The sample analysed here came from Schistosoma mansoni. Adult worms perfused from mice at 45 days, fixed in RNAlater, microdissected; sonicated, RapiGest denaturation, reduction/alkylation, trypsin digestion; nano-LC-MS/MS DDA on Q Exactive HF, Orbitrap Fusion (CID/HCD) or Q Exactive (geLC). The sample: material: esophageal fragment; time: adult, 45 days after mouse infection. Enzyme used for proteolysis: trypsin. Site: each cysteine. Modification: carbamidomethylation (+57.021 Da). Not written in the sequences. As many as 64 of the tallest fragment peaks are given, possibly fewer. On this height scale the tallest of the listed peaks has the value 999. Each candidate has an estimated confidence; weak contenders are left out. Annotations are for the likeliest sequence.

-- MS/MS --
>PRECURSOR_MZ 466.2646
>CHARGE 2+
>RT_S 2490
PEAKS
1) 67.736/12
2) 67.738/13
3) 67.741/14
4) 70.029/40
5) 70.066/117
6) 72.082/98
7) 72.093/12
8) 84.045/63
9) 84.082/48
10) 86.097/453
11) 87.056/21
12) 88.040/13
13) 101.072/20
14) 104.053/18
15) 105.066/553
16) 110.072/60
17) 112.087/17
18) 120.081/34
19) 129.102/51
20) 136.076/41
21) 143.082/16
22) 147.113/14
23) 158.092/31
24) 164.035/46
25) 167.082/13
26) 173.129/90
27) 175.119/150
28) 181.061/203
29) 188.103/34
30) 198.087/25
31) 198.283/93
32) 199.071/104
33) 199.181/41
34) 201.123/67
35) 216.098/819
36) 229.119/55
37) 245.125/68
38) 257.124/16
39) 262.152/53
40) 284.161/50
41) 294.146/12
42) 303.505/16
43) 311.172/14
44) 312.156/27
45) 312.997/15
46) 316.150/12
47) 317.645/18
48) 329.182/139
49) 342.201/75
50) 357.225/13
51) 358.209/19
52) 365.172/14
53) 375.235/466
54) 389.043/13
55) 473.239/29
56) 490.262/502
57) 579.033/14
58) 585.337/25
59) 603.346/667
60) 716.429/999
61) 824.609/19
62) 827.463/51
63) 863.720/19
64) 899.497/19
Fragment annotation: y1+ +R at 175.12, y2+ +S at 262.15, y3+ +L at 375.24, y4+ +D at 490.26, y5+ +I at 603.35, y6+ +L at 716.43, b2+ +SQ at 216.10, b3+ +L at 329.18, y1-NH3+ at 158.09, y2-NH3+ at 245.13, y3-H2O+ at 357.23, y3-NH3+ at 358.21, y4-NH3+ at 473.24, y5-H2O+ at 585.34, y7-NH3+ at 827.46, b2-H2O+ at 198.09, b2-NH3+ at 199.07, b3-H2O+ at 311.17, b3-NH3+ at 312.16, a2+ at 188.10, int(LS-CO) at 173.13, int(LS) at 201.12, int(ID) at 229.12, int(DLS) at 316.15, int(LID) at 342.20, immonium Q-NH3 at 84.05, immonium L/I at 86.10, immonium D at 88.04, immonium Q at 101.07, immonium R-NH3 at 112.09
Best hit: SQLIDLSR
Assignment confidence: 99%
Not ruled out: none
Mods: none; Theoretical neutral mass: 930.5134 Da; Intensity explained: 74%; Backbone bonds with an ion: 6 of 7; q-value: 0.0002; Neutral mass: 930.515 Da